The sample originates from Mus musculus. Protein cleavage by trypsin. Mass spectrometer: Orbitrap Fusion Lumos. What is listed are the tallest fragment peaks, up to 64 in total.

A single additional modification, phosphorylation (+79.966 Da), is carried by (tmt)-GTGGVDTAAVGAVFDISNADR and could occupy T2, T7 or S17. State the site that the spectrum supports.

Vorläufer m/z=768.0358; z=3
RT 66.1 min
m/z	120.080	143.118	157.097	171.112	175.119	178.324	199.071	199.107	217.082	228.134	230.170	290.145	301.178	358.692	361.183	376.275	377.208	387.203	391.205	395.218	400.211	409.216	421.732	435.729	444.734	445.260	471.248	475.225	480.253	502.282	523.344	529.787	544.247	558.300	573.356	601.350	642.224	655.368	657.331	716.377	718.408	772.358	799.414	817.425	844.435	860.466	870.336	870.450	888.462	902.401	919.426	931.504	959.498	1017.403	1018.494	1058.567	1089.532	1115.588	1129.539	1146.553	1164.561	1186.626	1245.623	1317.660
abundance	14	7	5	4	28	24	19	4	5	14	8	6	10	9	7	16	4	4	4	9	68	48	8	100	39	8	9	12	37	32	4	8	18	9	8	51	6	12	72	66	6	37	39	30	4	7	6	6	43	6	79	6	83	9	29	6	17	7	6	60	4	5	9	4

Modification site S17, peptide (tmt)-GTGGVDTAAVGAVFDIS(ph)NADR. b7 at 817.425, b8 at 888.462 and b9 at 959.498 can be explained by S17 but not by T7. For b5 at 601.350, b6 at 716.377 and b9 at 959.498, S17 gives a match and placement on T2 gives none.

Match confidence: 99%
Fragment assignments: 959.50 b9 | 919.43 y8-H3PO4 | 657.33 y6-H3PO4 | 716.38 b6 | 1146.55 y11-H3PO4 | 601.35 b5 | 888.46 b8 | 799.41 b7-H2O | 772.36 y7-H3PO4 | 502.28 b4 | 817.43 b7 | 1018.49 y9-H3PO4 | 175.12 y1 | 199.07 internal-DT-H2O | 544.25 y5-H3PO4 | 1089.53 y10-H3PO4 | 120.08 immonium F | 228.13 internal-AVG | 475.23 y4 | 1245.62 y12-H3PO4 | 1017.40 y8 | 573.36 a5 | 230.17 intact tag | 445.26 b3 | 1115.59 b11 | 361.18 y3 | 143.12 internal-AV-CO | 860.47 a8 | 1058.57 b10 | 642.22 y5 | 931.50 a9 | 870.34 y7 | 290.15 y2 | 870.45 b8-H2O | 1186.63 b12 | 157.10 internal-GV | 217.08 internal-DT | 171.11 internal-AV